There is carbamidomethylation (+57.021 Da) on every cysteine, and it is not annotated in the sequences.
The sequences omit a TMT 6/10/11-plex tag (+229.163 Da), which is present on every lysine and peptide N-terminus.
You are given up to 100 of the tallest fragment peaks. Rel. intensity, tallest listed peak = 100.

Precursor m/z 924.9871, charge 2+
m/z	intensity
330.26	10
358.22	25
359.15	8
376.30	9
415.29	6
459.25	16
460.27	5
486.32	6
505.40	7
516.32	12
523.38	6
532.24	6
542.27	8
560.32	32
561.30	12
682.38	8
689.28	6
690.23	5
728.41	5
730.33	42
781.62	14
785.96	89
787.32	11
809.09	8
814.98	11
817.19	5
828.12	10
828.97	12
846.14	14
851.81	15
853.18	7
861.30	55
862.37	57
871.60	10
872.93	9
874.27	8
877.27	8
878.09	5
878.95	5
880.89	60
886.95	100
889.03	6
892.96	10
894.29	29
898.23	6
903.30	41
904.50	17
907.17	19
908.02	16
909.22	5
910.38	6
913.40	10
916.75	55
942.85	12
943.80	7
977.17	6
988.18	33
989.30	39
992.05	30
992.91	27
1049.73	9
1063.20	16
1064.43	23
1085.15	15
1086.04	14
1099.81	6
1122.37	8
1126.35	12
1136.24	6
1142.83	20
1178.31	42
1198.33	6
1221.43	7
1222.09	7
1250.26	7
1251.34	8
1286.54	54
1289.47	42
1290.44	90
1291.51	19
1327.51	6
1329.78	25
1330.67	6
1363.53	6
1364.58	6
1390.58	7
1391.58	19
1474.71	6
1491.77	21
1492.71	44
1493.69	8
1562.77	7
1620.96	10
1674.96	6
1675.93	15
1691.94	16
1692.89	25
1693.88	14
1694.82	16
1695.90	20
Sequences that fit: {"QTTPESDFNLQALR": "99%"}
Mods: only the fixed ones
Monoisotopic mass: 1847.9580 Da
Precursor error: +0.9 ppm
Bonds covered: 5 of 13
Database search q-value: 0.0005
Organism: Homo sapiens
Order taken from the database: P4-E5, S6-D7, F8-R14
Annotated peaks: 861.30 y7; 1063.20 y9; 1289.47 y11; 1390.58 y12; 1491.77 y13; 358.22 b1; 459.25 b2; 560.32 b3; 785.96 b5; 988.18 b7; 542.27 b3-H2O; 330.26 a1; 1221.43 a9; 916.75 prec-NH3(2+); 460.27 b2 M+1; 561.30 b3 M+1

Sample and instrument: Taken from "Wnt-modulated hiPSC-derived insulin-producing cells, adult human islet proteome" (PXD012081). The sample is from Homo sapiens. Sample details: run type: fraction series; material: hiPSC-derived pancreatic endocrine cells and adult pancreatic islets (mixed in TMT pool); extract: basic pH reversed-phase peptide fraction. Proteolysis was carried out with trypsin. Instrument used: Orbitrap Fusion. Fragmentation used: CID. Low-resolution MS/MS; allow 0.5 m/z on fragment masses.